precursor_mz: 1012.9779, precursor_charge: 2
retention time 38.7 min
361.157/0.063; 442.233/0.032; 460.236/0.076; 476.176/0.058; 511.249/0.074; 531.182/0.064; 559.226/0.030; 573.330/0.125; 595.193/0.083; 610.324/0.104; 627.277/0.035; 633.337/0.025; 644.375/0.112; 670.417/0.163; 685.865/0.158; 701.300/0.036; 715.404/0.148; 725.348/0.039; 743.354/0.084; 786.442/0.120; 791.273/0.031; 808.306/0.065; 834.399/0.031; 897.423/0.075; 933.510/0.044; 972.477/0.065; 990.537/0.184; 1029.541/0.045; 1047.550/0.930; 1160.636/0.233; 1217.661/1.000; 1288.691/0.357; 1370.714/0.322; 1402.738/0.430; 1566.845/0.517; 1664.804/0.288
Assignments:
- 460.236: y4
- 573.330: y5 +L
- 644.375: y6 +A
- 715.404: y7 +A
- 786.442: y8 +A
- 933.510: y9 +F
- 990.537: y10 +G
- 1047.550: y11 +G
- 1160.636: y12 +L
- 1217.661: y13 +G
- 1288.691: y14 +A
- 1402.738: y15 +N
- 1664.804: y17 +DM[Oxidation]
- 361.157: b3 +NVM[Oxidation]
- 476.176: b4 +D
- 808.306: b7 +M[Oxidation]NA
- 442.233: y4-H2O
- 1029.541: y11-H2O
- 897.423: y18-H2O++
- 791.273: b7-NH3
Leading candidate: NVM[Oxidation]DM[Oxidation]NAGLGGFAAALESPK
Est. probability: 99%
PTMs: oxidation on M3 and oxidation on M5
Formula: C85H137N23O30S2
Monoisotopic mass: 2023.9343 Da
Precursor error: +3.4 ppm
Share of listed intensity explained: 71%
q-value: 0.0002
Source protein: Probable methyltransferase PMT14 (At4g18030, Q94EJ6)
Precursor neutral mass: 2023.941 Da
Order not shown by the fragments: N1-M3, E17-K20

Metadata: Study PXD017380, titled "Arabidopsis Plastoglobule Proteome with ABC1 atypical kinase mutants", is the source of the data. The sample was taken from Arabidopsis thaliana. Sample details: strain: Col-0; time: 2.5 weeks growth; medium: soil, 16 hour photoperiod. The digestion used trypsin. Which instrument? Q Exactive.